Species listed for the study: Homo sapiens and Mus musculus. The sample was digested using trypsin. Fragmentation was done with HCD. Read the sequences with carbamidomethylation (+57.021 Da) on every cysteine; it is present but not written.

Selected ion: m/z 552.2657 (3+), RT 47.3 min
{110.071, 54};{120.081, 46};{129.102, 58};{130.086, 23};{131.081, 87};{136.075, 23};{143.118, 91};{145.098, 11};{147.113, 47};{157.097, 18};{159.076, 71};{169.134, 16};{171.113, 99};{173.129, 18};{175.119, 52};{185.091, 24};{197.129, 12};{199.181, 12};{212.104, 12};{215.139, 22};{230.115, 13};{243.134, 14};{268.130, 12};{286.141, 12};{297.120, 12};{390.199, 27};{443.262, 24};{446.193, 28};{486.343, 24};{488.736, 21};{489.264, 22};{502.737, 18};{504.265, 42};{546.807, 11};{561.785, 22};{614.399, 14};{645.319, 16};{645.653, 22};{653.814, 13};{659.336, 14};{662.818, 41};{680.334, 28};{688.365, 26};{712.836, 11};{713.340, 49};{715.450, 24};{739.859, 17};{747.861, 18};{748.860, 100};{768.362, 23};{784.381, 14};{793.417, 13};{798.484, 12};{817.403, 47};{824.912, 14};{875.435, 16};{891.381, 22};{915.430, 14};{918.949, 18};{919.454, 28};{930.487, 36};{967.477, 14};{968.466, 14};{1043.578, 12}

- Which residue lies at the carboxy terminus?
  R, that is, arginine.

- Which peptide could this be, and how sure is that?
  SAATW[+15.9949]DERFSALER - 90%

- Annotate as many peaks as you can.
  120.081 is imm F | 131.081 is a2 | 159.076 is b2 | 175.119 is y1 | 212.104 is b3-H2O | 230.115 is b3 | 504.265 is y8(2+) | 561.785 is y9(2+) | 653.814 is y10-H2O(2+) | 662.818 is y10(2+) | 713.340 is y11(2+) | 739.859 is y12-H2O(2+) | 748.860 is y12(2+) | 784.381 is y13(2+)

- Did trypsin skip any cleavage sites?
  Cleavage did not occur after R8; the total is 1.

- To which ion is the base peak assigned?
  It is y12(2+) at m/z 748.860: the last 12 residues (ATWDERFSALER), charge 2+.

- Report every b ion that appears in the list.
  b2 and b3.

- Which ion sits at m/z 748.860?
  At m/z 748.860 the ion is y12(2+), which denotes the last 12 residues (ATWDERFSALER), charge 2+.